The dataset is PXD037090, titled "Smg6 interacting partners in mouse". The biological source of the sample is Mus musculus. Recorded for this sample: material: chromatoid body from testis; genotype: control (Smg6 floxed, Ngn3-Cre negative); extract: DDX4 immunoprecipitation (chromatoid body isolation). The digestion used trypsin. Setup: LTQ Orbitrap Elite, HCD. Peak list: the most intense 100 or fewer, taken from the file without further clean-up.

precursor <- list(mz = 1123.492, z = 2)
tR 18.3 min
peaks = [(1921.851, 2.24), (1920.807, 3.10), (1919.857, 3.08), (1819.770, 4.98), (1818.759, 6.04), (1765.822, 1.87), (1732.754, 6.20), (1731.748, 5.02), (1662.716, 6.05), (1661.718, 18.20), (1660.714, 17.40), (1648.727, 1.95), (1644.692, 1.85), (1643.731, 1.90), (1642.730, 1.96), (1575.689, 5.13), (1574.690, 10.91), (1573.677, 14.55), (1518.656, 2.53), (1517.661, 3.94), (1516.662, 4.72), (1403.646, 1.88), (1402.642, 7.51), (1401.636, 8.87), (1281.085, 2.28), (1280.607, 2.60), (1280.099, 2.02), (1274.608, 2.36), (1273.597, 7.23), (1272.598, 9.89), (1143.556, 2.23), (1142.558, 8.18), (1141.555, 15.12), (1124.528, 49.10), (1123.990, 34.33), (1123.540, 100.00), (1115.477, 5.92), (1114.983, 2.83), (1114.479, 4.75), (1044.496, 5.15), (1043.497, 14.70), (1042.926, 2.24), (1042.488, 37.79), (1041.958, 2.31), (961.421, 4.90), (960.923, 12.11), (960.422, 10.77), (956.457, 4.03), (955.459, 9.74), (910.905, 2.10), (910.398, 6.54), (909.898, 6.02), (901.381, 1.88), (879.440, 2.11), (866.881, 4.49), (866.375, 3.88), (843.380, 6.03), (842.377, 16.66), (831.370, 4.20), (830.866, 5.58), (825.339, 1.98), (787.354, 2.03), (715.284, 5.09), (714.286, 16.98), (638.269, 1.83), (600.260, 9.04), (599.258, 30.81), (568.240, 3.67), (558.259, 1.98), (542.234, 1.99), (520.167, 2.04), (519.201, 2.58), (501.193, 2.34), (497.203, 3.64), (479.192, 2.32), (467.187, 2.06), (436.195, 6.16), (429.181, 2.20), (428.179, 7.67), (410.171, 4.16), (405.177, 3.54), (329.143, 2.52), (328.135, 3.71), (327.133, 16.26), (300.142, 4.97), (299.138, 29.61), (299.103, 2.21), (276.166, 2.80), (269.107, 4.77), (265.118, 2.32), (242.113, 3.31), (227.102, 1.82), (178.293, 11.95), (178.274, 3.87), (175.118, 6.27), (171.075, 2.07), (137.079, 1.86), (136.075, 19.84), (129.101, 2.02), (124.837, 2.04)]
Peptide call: YYTSASGDEMVSLKDYC[Carbamidomethyl]TR
Confidence in the match: very strong, 99%
PTMs: carbamidomethylation on C17 | Calculated mass: 2244.9667 Da | Intensity explained: 67% | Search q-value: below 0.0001 | Order not fixed by the main ion series: none
Ions assigned: 175.118 -> y1 +R, 276.166 -> y2 +T, 436.195 -> y3 +C[Carbamidomethyl], 599.258 -> y4 +Y, 714.286 -> y5 +D, 842.377 -> y6 +K, 955.459 -> y7 +L, 1042.488 -> y8 +S, 1141.555 -> y9 +V, 1272.598 -> y10 +M, 1401.636 -> y11 +E, 1516.662 -> y12 +D, 1573.677 -> y13 +G, 787.354 -> y13^2, 1660.714 -> y14 +S, 830.866 -> y14^2, 1731.748 -> y15 +A, 866.375 -> y15^2, 1818.759 -> y16 +S, 909.898 -> y16^2, 1919.857 -> y17 +T, 960.422 -> y17^2, 1041.958 -> y18^2 +Y, 327.133 -> b2 +YY, 428.179 -> b3 +T, 825.339 -> y6-17, 1642.730 -> y14-18, 901.381 -> y16-17^2, 410.171 -> b3-18, 497.203 -> b4-18, 568.240 -> b5-18, 299.138 -> a2, 1114.479 -> precursor-18^2, 265.118 -> internal YT, 136.075 -> imm(Y), 137.079 -> imm(Y) 13C, 300.142 -> a2 13C, 328.135 -> b2 13C, 429.181 -> b3 13C, 600.260 -> y4 13C, 715.284 -> y5 13C, 831.370 -> y14^2 13C, 843.380 -> y6 13C, 866.881 -> y15^2 13C, 910.398 -> y16^2 13C, 910.905 -> y16^2 13C2, 956.457 -> y7 13C, 960.923 -> y17^2 13C, 961.421 -> y17^2 13C2, 1043.497 -> y8 13C, 1044.496 -> y8 13C2, 1114.983 -> precursor-18^2 13C, 1115.477 -> precursor-18^2 13C2, 1142.558 -> y9 13C, 1143.556 -> y9 13C2, 1273.597 -> y10 13C, 1274.608 -> y10 13C2, 1402.642 -> y11 13C, 1403.646 -> y11 13C2, 1517.661 -> y12 13C, 1518.656 -> y12 13C2, 1574.690 -> y13 13C, 1575.689 -> y13 13C2, 1643.731 -> y14-18 13C, 1661.718 -> y14 13C, 1662.716 -> y14 13C2, 1732.754 -> y15 13C, 1819.770 -> y16 13C